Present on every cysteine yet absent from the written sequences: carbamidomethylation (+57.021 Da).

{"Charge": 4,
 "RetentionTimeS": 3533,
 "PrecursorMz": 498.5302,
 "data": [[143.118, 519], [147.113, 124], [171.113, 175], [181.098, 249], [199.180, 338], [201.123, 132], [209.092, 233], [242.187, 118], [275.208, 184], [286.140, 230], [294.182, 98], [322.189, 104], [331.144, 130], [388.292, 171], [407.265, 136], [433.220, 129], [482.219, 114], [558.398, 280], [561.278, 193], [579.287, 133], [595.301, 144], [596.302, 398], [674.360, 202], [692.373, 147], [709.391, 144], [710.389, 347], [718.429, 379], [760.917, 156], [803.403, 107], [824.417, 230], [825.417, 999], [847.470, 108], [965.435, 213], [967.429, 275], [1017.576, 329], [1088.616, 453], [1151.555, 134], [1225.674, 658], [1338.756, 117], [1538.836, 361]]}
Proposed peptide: EPLIEAIHAGLECGIIKK (99%)
Mods: only the fixed ones
Calculated mass: 1990.0921 Da
Matched intensity: 39%
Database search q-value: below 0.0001
Residues whose order the peaks leave open: E1-I4, E5-A6, G10-L11, G14-I15
Peaks accounted for: y11 = 1225.674 | y10 = 1088.616 | y6 = 718.429 | y14 = 1538.836 | y9 = 1017.576 | y5 = 558.398 | b2-H2O = 209.092 | y2 = 275.208 | y3 = 388.292 | y14-H2O++ = 760.917 | int(CGI) = 331.144 | y1 = 147.113 | y12 = 1338.756 | y7 = 847.470 | int(AIH) = 322.189

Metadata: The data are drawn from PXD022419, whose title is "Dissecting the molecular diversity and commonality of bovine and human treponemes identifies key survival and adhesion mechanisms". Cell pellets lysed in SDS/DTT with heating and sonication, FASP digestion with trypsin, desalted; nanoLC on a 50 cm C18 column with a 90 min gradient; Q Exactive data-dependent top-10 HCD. Proteins were subjected to digestion with trypsin. Measured on Q Exactive.